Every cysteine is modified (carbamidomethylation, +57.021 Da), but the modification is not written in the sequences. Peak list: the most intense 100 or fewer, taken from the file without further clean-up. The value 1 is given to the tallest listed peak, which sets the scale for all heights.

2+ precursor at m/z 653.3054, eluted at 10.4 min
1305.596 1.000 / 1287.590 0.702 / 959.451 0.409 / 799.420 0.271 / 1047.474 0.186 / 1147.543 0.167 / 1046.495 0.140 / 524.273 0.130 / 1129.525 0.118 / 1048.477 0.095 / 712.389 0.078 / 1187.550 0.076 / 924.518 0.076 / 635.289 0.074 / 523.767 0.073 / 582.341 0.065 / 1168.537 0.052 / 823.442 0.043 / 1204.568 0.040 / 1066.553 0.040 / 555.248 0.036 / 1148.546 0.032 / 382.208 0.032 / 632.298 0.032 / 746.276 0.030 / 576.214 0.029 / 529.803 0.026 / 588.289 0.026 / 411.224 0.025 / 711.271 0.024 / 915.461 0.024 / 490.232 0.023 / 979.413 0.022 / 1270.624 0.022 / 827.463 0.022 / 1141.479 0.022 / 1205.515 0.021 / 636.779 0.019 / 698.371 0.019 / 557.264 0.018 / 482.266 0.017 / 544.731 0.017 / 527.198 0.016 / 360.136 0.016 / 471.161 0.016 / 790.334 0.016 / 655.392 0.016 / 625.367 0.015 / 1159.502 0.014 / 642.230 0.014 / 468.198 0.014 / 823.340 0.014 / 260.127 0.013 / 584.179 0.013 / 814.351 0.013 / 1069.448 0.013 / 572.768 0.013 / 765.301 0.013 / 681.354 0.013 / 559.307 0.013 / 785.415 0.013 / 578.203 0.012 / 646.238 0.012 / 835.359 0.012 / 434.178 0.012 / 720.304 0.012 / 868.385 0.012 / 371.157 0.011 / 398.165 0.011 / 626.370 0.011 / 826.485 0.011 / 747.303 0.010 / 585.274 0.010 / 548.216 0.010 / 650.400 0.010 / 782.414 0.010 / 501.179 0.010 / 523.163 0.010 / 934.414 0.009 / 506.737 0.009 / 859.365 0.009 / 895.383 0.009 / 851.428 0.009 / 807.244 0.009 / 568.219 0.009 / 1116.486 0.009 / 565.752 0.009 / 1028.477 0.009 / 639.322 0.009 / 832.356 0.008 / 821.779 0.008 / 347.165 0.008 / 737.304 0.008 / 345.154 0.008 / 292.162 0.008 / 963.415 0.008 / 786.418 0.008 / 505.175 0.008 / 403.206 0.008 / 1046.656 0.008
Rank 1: TGTSCSSTLTYK
Conf.: confident, 99%
Modified residues: only the fixed ones
Error: +3.4 ppm
Backbone bonds with an ion: 9 of 11
Precursor neutral mass: 1304.596 Da
Cleavage: one end was not made by the enzyme
Order taken from the database: T8-L9, T10-Y11
Assigned peaks: 959.451 = y8 | 799.420 = y7 | 1147.543 = y10 | 1046.495 = y9 | 1129.525 = y10-H2O | 712.389 = y6 | 1187.550 = y11-NH3 | 1204.568 = y11 | 1148.546 = y10 iso1 | 576.214 = b6-H2O | 411.224 = y3 | 1141.479 = b11-H2O | 625.367 = y5 | 1159.502 = b11 | 260.127 = b3 | 626.370 = y5 iso1 | 782.414 = y7-NH3 | 895.383 = b9 | 565.752 = y10-NH3^2 | 1028.477 = y9-H2O | 347.165 = b4

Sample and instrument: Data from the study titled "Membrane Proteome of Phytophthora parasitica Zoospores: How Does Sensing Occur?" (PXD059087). Taxonomy: Phytophthora nicotianae. Sample details: material: zoospore cell body membrane fraction; time: zoospore stage; medium: V8 liquid medium, then 2% water agar for 7 days, zoospores released in water; extract: membrane-enriched (Mem-PER), SDS-PAGE gel band in-gel tryptic digest. Protease: trypsin. Mass spectrometer used: timsTOF Pro.